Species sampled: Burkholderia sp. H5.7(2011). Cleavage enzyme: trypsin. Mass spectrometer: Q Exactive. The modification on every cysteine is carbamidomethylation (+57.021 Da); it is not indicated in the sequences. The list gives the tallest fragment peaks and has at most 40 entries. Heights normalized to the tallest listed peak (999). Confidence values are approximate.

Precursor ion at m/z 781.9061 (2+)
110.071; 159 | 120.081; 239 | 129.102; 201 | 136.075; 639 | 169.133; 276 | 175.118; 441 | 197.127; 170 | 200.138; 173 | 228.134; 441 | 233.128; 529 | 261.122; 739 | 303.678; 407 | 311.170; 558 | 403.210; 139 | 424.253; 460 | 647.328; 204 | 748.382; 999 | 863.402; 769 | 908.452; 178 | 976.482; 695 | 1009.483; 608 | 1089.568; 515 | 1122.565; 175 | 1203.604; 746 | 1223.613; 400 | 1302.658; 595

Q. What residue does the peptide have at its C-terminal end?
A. Residue: arginine (R).

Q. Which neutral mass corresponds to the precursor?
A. Mass (neutral) 1561.798 Da, computed as (m/z − 1.00728) × 2.

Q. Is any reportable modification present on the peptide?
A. No, nothing to report.

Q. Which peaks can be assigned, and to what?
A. y6 (748.382), y7 (863.402), y10 (1203.604), b2 (261.122), y8 (976.482), immonium Y (136.075), y11 (1302.658), PVN internal (311.170), a2 (233.128), y9 (1089.568), PVNL internal (424.253), y1 (175.118), NL internal (228.134), PV-CO internal (169.133), immonium F (120.081), y5 (647.328), NL-CO internal (200.138), PV internal (197.127), y3 (403.210)

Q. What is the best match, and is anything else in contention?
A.
1. YPVNLLDTPFPMR, probability 99%

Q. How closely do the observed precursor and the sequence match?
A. Calculated m/z 781.9054 implies an error of +0.9 ppm.

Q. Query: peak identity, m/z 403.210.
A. Assignment for m/z 403.210: y3, i.e. the last 3 residues (PMR), charge 1+.

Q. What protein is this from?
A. Isoleucine--tRNA ligase (ileS, A0AAQ0FG42, Burkholderia cepacia), residues 14 to 26; number of other genes with the same peptide: 1.